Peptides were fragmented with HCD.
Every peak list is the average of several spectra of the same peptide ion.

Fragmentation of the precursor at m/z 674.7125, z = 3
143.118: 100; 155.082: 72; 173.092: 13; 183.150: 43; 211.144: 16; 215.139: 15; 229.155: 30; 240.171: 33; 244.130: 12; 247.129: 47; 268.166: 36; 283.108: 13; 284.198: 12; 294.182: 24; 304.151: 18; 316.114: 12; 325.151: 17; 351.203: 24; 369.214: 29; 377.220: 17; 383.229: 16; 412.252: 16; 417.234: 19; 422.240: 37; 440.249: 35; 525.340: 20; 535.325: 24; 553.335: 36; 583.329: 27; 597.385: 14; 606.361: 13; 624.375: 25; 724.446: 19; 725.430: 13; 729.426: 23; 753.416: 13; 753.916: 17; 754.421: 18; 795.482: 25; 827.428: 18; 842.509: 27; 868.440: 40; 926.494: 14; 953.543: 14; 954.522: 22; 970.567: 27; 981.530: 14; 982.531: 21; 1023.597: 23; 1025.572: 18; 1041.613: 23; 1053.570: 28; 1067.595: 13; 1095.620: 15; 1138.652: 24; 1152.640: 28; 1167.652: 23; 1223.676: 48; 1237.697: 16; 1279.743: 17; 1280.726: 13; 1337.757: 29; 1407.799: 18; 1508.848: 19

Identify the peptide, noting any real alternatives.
{"GPITALAEDLAQLRGVLGLD": 0.99}

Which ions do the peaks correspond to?
247.129 y2, 304.151 y3, 417.234 y4, 729.426 y7, 842.509 y8, 970.567 y9, 1041.613 y10, 155.082 b2, 268.166 b3, 369.214 b4, 440.249 b5, 553.335 b6, 624.375 b7, 753.416 b8, 868.440 b9, 981.530 b10, 753.916 b15(2+), 953.543 y9-NH3, 1023.597 y10-H2O, 351.203 b4-H2O, 422.240 b5-H2O, 535.325 b6-H2O, 606.361 b7-H2O, 240.171 a3, 412.252 a5, 525.340 a6, 725.430 a8, 173.092 int. TA, 183.150 int. PI-CO, 211.144 int. PI, 215.139 int. IT, 284.198 int. LGL, 316.114 int. AED, 383.229 int. PITA, 754.421 b15(2+) M+1